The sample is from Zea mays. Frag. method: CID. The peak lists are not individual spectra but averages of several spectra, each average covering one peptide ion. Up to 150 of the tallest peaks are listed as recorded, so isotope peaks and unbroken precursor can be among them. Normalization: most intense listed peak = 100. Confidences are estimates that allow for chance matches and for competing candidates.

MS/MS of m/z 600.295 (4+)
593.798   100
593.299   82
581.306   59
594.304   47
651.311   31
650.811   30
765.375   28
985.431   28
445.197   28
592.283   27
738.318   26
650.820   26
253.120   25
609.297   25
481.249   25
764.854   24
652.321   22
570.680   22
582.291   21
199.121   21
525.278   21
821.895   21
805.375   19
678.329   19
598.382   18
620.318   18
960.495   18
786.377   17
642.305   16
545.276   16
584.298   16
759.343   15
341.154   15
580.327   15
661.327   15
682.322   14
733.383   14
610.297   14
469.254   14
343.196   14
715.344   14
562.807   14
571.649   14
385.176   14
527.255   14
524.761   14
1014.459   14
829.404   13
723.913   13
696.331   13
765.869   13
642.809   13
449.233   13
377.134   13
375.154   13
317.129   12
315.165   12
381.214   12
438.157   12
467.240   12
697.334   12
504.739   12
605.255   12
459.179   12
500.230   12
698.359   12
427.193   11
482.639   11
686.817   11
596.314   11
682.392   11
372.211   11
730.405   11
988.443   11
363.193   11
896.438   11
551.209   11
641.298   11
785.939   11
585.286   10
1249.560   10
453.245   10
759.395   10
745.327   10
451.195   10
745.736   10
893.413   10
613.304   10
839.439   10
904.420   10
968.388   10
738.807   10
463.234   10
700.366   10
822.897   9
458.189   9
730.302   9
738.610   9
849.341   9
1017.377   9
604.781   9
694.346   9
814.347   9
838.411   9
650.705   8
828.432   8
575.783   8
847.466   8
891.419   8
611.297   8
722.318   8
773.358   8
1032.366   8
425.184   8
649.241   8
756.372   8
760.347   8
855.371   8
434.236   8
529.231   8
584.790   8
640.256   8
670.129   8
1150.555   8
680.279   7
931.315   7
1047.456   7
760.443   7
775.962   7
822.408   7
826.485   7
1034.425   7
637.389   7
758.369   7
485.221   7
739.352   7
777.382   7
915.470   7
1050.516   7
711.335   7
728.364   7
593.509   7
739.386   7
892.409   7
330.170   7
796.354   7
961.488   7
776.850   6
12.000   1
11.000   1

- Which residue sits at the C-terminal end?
  Histidine (H)

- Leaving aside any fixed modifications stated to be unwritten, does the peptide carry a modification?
  No, none to report.

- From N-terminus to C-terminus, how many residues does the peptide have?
  Peptide length = 20 residues.

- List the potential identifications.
  FFSNLFNDIDPQNIHSQKPH [confident, 99%]

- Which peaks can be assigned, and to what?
  253.120 [y2 +PH] | 381.214 [y3 +K] | 596.314 [y5 +SQ] | 733.383 [y6 +H] | 960.495 [y8 +NI] | 593.299 [y10++ +PQ] | 650.820 [y11++ +D] | 764.854 [y13++ +DI] | 821.895 [y14++ +N] | 609.297 [b5] | 756.372 [b6 +F] | 985.431 [b8 +ND] | 715.344 [y6-H2O] | 828.432 [y7-H2O] | 829.404 [y7-NH3] | 584.298 [y10-H2O++] | 584.790 [y10-NH3++] | 642.305 [y11-NH3++] | 698.359 [y12-H2O++] | 592.283 [b5-NH3] | 739.352 [b6-NH3] | 968.388 [b8-NH3] | 893.413 [b15-NH3++] | 581.306 [a5] | 728.364 [a6] | 315.165 [SNL internal] | 453.245 [PQNI internal] | 458.189 [NDID internal] | 481.249 [HSQK internal] | 585.286 [y10-NH3++ M+1] | 593.798 [y10++ M+1] | 594.304 [y10++ M+2] | 610.297 [b5 M+1] | 611.297 [b5 M+2] | 642.809 [y11-NH3++ M+1] | 651.311 [y11++ M+1] | 822.408 [y14++ M+1] | 822.897 [y14++ M+2] | 961.488 [y8 M+1]

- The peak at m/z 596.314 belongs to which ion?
  For m/z 596.314, the assignment is y5: the last 5 residues (SQKPH), charge 1+.

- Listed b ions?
  b5, b6 and b8.

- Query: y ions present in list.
  y2, y3, y5, y6, y8, y10, y11, y13 and y14.